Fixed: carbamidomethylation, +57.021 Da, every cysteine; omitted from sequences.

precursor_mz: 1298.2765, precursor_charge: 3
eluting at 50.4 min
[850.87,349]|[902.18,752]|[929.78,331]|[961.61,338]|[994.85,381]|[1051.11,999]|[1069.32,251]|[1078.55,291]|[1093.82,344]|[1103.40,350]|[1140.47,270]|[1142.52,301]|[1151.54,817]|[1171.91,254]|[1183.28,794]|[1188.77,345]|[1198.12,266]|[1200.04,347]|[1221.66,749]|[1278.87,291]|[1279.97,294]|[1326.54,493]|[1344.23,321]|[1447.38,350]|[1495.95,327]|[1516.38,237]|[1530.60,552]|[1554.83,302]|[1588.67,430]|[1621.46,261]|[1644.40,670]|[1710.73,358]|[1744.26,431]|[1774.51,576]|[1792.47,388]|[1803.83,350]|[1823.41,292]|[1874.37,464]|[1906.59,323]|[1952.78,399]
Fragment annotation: y8 961.61 | y12 1447.38 | y17++ 994.85 | y18++ 1051.11 | y20++ 1151.54 | y26++ 1530.60 | y27++ 1588.67 | y29+++ 1140.47 | y30+++ 1183.28 | y31+++ 1221.66 | b15 1792.47 | b22++ 1279.97 | b23++ 1344.23 | y30++ or b15-H2O 1774.51
Top candidate: MVDEDQDEEEEKDSILGQLQNLQNMDLDTIKEK (probable)
Modified residues: none
Molecular formula: C160H262N42O66S2
Explained intensity: 44%
Bonds covered: 12 of 32
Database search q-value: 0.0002
Protein match: Complexin 4 (Cplx4, D3ZM85)
Position in protein: 109-141
Observed mass: 3891.808 Da
Order not fixed by the main ion series: M1-V2, D5-Q6, E8-D13, S14-I15, G17-N21, N24-M25, D26-K33

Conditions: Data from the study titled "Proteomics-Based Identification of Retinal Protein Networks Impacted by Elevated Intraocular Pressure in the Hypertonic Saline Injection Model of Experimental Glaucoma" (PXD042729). The sample was prepared from Rattus norvegicus. The sample: strain: Brown Norway; material: retina. For digestion, trypsin was used. The instrument used was LTQ Orbitrap Velos. Expect fragment mass errors of up to 0.5 m/z.